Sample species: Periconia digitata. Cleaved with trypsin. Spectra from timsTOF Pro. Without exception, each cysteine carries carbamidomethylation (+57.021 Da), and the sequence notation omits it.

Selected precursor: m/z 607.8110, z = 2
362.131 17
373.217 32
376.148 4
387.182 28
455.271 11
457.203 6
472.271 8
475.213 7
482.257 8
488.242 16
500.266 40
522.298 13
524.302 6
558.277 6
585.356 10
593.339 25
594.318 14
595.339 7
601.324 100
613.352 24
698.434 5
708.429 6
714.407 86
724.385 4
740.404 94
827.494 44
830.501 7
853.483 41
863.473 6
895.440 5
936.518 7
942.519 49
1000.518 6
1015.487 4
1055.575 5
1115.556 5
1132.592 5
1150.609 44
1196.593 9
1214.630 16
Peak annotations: b3 at 362.131 | int. DM(+15.99)I at 376.148 | b4-H2O at 457.203 | b4 at 475.213 | y4 at 522.298 | y9(2+) at 558.277 | y5 at 593.339 | y6 at 740.404 | y7 at 853.483 | y8-CH4SO at 936.518 | y8 at 1000.518 | y9 at 1115.556
Plausible peptides:
1. VDM(+15.99)IFASFIR [high, 99%]
Formula: C56H87N13O15S
Share of listed intensity explained: 28%
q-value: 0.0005
Measured neutral mass: 1213.607 Da
Order not shown by the fragments: S7-R10
Looks chimeric with: TGLDLILDPTR/2 at m/z 607.34, with y3 at 373.217 | b4 at 387.182 | y4 at 488.242 | b5 at 500.266 | y5 at 601.324 | b6 at 613.352 | y6 at 714.407 | y7 at 827.494 | y8 at 942.519